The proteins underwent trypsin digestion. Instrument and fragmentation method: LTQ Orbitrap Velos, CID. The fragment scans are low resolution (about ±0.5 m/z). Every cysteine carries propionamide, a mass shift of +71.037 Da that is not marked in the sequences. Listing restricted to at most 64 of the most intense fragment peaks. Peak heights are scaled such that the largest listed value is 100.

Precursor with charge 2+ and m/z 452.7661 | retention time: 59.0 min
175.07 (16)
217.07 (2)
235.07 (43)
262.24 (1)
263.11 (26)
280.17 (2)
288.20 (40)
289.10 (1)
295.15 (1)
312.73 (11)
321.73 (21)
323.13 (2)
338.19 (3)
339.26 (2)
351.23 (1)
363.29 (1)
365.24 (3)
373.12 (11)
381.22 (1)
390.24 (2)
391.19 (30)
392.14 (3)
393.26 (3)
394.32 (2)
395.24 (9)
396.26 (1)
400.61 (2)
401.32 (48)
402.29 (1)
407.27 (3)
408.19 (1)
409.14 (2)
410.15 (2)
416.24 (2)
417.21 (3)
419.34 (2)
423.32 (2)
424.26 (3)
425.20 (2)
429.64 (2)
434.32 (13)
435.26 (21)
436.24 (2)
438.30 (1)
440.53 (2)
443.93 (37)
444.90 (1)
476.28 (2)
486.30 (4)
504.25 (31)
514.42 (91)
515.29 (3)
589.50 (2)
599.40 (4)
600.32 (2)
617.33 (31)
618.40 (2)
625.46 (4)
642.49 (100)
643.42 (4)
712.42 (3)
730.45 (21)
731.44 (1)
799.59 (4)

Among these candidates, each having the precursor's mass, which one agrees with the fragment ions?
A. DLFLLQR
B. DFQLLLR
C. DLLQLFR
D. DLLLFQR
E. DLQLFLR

Option B, DFQLLLR. b and y ion matches: 4 for A, 12 for B, 5 for C, 3 for D and 6 for E.

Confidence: near certain
Matched peaks:
- 175.07: y1
- 288.20: y2
- 401.32: y3
- 514.42: y4
- 642.49: y5
- 321.73: y5^2+
- 395.24: y6^2+
- 263.11: b2
- 391.19: b3
- 504.25: b4
- 617.33: b5
- 730.45: b6
- 625.46: y5-NH3
- 373.12: b3-H2O
- 486.30: b4-H2O
- 599.40: b5-H2O
- 712.42: b6-H2O
- 235.07: a2
- 476.28: a4
- 443.93: parent-H2O^2+
- 392.14: b3 M+1
- 402.29: y3 M+1
- 515.29: y4 M+1
- 618.40: b5 M+1
- 643.42: y5 M+1
- 731.44: b6 M+1